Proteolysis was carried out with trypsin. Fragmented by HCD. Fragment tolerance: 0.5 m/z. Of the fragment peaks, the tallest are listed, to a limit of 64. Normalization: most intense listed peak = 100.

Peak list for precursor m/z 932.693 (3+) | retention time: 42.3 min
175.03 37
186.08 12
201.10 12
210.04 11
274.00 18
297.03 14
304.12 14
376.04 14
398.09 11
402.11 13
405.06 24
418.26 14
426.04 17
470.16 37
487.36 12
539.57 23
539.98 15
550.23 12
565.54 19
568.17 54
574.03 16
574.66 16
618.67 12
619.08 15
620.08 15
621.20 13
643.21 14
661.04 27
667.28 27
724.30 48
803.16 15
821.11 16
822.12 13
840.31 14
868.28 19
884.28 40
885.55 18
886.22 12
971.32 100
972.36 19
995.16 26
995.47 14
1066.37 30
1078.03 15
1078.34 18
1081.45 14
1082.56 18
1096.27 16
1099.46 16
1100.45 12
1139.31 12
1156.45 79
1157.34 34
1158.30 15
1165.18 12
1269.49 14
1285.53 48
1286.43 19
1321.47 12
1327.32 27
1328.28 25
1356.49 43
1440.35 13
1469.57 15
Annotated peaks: nothing assigned
Assignment: unknown